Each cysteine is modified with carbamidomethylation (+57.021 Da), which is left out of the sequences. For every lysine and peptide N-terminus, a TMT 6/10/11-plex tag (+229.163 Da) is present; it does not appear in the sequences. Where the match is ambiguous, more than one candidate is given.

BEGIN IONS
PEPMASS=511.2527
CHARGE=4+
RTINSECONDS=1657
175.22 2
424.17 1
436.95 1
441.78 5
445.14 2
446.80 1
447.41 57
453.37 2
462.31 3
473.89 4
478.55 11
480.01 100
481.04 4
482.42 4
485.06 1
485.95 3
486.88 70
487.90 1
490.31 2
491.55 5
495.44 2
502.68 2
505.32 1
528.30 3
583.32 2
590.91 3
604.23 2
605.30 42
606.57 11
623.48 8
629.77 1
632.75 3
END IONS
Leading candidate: MEDPQRS[Phospho]QNKDR - 0.99
Mods: phosphorylation on S7
Elemental formula: C74[13C]8H139N24[15N]2O30PS
Calculated mass: 2040.9818 Da
Mass error: -0.0 ppm
Intensity explained: 81%
Backbone bonds with an ion: 2 of 11
From protein: Ephexin-1 (Ngef, Q8CHT1)
Residues the ladder does not order: M1-D3, P4-Q5, R6-R12
Assigned peaks: y9(3+) or y6-H3PO4(2+) 480.01 | precursor-H3PO4(4+) 486.88 | y9-H3PO4(3+) or y8(3+) 447.41 | b3 605.30 | y7(2+) 606.57 | b11-H3PO4(3+) 590.91 | b7-H3PO4(2+) 528.30 | a2 462.31

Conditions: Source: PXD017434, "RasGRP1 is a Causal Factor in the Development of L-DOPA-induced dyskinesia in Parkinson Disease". The sample originates from Mus musculus. Experimental condition: material: striatum; treatment: L-DOPA; extract: phosphopeptide enrichment (Fe-NTA). The digesting enzyme was trypsin. These are CID spectra acquired on Orbitrap Fusion. The fragment scans are low resolution (about ±0.5 m/z).